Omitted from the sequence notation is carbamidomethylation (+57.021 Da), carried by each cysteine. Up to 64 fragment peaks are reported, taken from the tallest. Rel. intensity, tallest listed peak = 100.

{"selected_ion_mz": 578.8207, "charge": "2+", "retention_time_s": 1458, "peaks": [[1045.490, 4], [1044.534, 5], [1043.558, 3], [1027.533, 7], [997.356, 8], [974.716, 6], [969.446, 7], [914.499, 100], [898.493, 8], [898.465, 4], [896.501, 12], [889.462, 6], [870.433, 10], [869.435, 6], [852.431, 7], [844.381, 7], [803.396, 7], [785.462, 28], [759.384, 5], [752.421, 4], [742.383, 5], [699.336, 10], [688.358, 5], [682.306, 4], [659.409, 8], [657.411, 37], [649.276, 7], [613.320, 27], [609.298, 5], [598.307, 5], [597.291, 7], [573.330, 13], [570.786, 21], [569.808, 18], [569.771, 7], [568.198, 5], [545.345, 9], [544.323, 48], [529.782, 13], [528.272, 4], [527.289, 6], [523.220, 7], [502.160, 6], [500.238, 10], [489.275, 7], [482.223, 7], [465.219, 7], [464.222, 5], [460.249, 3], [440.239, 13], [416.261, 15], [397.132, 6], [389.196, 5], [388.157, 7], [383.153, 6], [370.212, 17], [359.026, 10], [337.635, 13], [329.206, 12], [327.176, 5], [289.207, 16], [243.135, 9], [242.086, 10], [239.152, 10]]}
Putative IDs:
* LEEQLQQIR: 0.99
Modified residues: none
Chemical formula: C49H85N15O17
Calculated monoisotopic mass: 1155.6248 Da
Explained intensity: 50%
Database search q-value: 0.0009
Taxon: Homo sapiens
Order taken from the database: I8-R9
Fragment ions: [(914.499, "y7"), (544.323, "y4"), (657.411, "y5"), (785.462, "y6"), (613.320, "b5"), (569.808, "precursor-H2O(2+)"), (370.212, "internal-QLQ"), (416.261, "y3"), (896.501, "y7-H2O"), (329.206, "y5(2+)"), (500.238, "b4"), (243.135, "b2"), (482.223, "b4-H2O"), (869.435, "b7"), (527.289, "y4-NH3"), (1043.558, "y8")]

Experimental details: Organism(s): Arabidopsis thaliana. The study tests whether a human PCNA nanobody-based chromobody can track the two Arabidopsis PCNA isoforms, and whether AtPCNA1 and AtPCNA2 form a complex. Flower buds from plants expressing PCNA1-TagRFP and from wild-type Col-0 controls were cross-linked and immunoprecipitated with RFP-Trap beads, and the co-purified proteins were identified by mass spectrometry. Experimental condition: material: flower buds; treatment: pull-down with RFP-Trap; extract: formaldehyde cross-linked RFP-Trap immunoprecipitate. The digest was prepared with trypsin. Instrument = timsTOF Pro 2.